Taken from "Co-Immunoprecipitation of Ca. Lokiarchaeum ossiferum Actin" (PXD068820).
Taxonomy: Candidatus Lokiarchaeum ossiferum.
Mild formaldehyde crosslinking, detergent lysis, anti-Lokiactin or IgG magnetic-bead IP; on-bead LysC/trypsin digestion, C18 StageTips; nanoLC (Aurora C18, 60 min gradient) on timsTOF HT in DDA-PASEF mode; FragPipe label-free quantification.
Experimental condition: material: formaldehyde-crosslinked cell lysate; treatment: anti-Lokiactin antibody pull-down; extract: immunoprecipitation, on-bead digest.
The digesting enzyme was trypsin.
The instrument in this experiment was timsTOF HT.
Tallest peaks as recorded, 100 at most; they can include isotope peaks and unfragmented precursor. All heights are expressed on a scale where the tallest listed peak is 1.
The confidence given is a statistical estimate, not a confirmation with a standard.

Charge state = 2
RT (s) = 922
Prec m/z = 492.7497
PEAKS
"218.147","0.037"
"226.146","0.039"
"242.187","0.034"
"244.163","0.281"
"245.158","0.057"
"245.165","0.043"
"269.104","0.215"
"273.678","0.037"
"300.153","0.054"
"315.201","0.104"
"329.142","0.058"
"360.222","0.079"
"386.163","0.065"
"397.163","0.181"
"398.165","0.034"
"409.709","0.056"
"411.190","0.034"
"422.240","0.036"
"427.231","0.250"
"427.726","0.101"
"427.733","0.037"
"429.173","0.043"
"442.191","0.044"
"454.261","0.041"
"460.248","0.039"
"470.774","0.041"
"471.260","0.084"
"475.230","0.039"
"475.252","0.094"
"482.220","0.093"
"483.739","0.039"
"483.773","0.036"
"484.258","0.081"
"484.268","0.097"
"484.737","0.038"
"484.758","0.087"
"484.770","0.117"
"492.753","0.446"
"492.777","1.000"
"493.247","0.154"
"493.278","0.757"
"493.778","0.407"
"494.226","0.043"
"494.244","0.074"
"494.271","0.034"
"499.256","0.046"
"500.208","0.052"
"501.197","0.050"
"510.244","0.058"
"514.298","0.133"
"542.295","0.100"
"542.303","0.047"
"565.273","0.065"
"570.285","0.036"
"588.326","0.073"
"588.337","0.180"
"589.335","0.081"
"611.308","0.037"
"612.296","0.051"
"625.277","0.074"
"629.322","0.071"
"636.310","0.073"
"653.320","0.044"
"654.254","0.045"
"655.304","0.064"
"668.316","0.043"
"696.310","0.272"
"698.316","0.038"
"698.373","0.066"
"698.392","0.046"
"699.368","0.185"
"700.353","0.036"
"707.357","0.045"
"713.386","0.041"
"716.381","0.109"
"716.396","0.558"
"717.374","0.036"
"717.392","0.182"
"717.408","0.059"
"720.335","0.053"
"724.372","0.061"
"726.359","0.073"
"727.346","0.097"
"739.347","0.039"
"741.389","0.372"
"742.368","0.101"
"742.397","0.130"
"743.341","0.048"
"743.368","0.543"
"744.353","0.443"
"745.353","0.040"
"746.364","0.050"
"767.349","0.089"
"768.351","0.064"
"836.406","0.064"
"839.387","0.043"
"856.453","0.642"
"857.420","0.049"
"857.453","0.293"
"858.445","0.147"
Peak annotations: [(218.147, "y(2) +AK"), (360.222, "y(4) +AA"), (475.252, "y(5) +D"), (588.337, "y(6) +I"), (716.396, "y(7) +Q"), (427.231, "y(8)++ +H"), (269.104, "b(2) +MH"), (397.163, "b(3) +Q"), (510.244, "b(4) +I"), (625.277, "b(5) +D"), (696.310, "b(6) +A"), (767.349, "b(7) +A"), (698.392, "y(7)-H2O"), (699.368, "y(7)-NH3"), (411.190, "b(8)-NH3++"), (668.316, "a(6)"), (483.739, "p-H2O++"), (300.153, "int IDA"), (329.142, "int DAAA"), (398.165, "b(3) isotope"), (427.733, "y(8)++ isotope"), (589.335, "y(6) isotope"), (768.351, "b(7) isotope")]
ID: MHQIDAAAK - secure, 99%
Modifications: none
Elemental formula: C41H69N13O13S
Monoisotopic mass: 983.4859 Da
Mass error: -1.0 ppm
Cleavages seen: 7 of 8
Precursor neutral mass: 983.485 Da
Probably co-isolated: KLNDAQAPK/2 at m/z 492.77, with b(2) 242.187, y(2) 244.163, y(3) 315.201, y(5) 514.298, b(5) 542.295, y(6) 629.322, b(7) 741.389, y(7) 743.368, y(8) 856.453